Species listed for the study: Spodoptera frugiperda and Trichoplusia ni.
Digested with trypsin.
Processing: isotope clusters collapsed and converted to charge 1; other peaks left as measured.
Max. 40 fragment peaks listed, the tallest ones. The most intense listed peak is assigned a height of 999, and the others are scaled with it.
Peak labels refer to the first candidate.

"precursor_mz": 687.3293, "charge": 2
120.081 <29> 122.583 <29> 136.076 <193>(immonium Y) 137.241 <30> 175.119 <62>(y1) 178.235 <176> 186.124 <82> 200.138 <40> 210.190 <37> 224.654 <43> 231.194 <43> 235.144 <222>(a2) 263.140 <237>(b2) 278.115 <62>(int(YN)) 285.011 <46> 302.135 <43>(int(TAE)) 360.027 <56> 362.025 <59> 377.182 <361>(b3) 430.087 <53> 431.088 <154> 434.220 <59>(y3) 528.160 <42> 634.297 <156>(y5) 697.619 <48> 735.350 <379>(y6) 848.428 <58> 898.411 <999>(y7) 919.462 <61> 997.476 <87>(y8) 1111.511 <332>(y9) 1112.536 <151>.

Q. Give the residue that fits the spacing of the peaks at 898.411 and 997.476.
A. A gap of 99.065 fits valine (V), residue mass 99.068.

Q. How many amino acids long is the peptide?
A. Peptide length = 11 residues.

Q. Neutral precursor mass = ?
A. Result 1372.644 Da; calc: (m/z − 1.00728) × 2.

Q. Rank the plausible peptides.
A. VYNVYTAEC[Carbamidomethyl]VR - very strong, 99%

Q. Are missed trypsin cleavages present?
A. No site was missed.